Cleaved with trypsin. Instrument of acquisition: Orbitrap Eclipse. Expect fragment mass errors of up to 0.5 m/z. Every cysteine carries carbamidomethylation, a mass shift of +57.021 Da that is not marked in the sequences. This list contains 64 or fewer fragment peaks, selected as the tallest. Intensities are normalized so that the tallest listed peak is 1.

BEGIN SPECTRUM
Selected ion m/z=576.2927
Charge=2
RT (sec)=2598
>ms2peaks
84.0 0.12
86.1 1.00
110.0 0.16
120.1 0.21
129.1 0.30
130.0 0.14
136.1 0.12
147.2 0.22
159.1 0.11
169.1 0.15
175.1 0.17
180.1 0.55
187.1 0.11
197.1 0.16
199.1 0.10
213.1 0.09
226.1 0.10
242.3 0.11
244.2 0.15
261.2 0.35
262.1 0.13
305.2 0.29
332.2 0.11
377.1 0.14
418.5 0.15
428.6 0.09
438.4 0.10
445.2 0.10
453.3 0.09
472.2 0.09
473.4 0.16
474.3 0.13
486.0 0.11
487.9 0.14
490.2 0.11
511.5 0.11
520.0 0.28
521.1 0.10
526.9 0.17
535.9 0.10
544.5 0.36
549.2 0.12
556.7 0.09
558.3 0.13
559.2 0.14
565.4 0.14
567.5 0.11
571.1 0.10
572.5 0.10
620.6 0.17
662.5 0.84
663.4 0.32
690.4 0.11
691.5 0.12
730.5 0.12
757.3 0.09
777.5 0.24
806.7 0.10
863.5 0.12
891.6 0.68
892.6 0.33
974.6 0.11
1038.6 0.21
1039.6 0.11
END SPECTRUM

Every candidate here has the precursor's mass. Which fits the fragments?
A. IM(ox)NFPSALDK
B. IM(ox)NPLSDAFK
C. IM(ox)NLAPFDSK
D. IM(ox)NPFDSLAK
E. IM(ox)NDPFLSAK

Answer: E
Matching b and y ions: 7 for A, 8 for B, 8 for C, 8 for D and 12 for E.

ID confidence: 99%
Marked peaks:
147.2 y1
305.2 y3
418.5 y4
565.4 y5
662.5 y6
777.5 y7
891.6 y8
1038.6 y9
520.0 y9++
261.2 b2
490.2 b4
129.1 y1-H2O
472.2 b4-H2O
567.5 parent-H2O++
120.1 Imm-F
663.4 y6 isotope
892.6 y8 isotope
1039.6 y9 isotope